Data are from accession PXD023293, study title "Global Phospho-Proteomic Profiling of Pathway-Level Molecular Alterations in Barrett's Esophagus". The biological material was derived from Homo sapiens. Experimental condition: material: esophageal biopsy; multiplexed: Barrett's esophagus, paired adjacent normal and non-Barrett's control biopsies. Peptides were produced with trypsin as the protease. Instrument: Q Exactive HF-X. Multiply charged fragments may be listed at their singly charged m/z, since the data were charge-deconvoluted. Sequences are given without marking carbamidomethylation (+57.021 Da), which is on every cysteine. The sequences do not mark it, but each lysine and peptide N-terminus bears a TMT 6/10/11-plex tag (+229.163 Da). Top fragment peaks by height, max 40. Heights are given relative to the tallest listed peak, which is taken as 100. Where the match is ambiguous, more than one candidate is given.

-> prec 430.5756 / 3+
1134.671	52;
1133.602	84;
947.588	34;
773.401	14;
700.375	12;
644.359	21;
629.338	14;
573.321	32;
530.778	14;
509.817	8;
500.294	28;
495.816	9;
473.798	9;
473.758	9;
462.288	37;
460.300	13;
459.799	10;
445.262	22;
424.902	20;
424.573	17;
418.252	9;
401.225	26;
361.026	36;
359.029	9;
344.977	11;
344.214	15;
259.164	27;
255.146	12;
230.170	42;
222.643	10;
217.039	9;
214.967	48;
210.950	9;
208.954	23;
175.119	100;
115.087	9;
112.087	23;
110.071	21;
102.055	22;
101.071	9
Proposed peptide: NTQAEVSRR
Match probability: 99%
Other possibilities: none close
Explained intensity: 50%
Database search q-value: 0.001
Protein match: Ribosomal protein S6 kinase alpha-4 (RPS6KA4, O75676)
Location: 245-253
Protein's organism: Homo sapiens
Observed mass: 1288.705 Da
Stretches of unproven order: S7-R8
Annotated peaks: y1+ = 175.119 | y3+ = 418.252 | y4++ = 259.164 | y8++ = 473.758 | b1+ = 344.214 | b2+ = 445.262 | b3+ = 573.321 | b4+ = 644.359 | b5+ = 773.401 | y3-NH3+ = 401.225 | y4-NH3+ = 500.294 | y5-NH3+ = 629.338 | y6-NH3+ = 700.375 | precursor-H2O+++ = 424.573 | precursor-NH3+++ = 424.902 | immonium Q = 101.071 | immonium E = 102.055 | immonium R-NH3 = 112.087 | cleaved tag = 230.170